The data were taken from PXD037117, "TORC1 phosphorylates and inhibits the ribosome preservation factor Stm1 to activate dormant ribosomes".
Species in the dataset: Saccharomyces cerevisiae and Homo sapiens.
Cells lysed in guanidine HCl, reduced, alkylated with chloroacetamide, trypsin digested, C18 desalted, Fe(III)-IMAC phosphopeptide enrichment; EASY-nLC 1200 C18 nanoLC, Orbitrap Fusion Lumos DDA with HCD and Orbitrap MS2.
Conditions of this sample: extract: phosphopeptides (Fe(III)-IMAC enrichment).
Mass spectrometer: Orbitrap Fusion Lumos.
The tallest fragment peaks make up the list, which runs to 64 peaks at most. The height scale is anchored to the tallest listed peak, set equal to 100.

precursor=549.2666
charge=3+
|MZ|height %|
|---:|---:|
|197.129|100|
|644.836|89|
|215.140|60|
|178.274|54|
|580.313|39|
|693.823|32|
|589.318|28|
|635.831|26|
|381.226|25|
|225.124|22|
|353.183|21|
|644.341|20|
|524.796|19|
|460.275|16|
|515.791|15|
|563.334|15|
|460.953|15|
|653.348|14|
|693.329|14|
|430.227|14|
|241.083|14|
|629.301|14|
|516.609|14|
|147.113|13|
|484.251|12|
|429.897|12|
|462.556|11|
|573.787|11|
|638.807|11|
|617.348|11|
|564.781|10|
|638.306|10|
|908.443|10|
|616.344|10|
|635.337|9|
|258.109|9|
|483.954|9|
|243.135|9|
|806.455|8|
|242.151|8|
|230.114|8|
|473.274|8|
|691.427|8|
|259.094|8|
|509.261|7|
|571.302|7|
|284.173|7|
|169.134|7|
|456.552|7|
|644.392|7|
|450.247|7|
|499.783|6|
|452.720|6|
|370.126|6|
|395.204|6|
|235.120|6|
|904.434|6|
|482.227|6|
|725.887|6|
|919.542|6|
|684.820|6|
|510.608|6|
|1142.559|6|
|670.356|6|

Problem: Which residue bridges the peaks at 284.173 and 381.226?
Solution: The two peaks differ by 97.053; this matches proline (P), residue mass 97.053.

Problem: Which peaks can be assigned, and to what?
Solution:
147.11  y1
215.14  a2
225.12  b2-H2O
230.11  internal QE-CO
235.12  internal PH
241.08  internal EE-H2O
242.15  internal IQ
243.14  b2
258.11  internal QE
259.09  internal EE
284.17  y2
353.18  b3-H2O
381.23  y3
395.20  y6²⁺
450.25  y4-H3PO4
452.72  y7²⁺
460.28  y8-H3PO4²⁺
482.23  b4-H2O
509.26  y8²⁺
516.61  parent-H3PO4³⁺
524.80  y9-H3PO4²⁺
563.33  y5-H3PO4
564.78  y9-H2O²⁺
573.79  y9²⁺
589.32  y10-H3PO4²⁺
638.31  y10²⁺
638.81  y10²⁺ 13C
653.35  y11-H3PO4²⁺
691.43  y6-H3PO4
693.33  y11-H2O²⁺
693.82  y11-NH3²⁺
806.46  y7-H3PO4
904.43  y7
919.54  y8-H3PO4

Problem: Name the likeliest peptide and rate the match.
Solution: EIQEELDKLS[+79.9663]PHK
Assignment confidence: 0.99

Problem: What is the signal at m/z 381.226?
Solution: Identity of m/z 381.226: y3 - the last 3 residues (PHK), charge 1+.

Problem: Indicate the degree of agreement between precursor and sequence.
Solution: The error is +1.2 ppm, given a calculated m/z of 549.2659.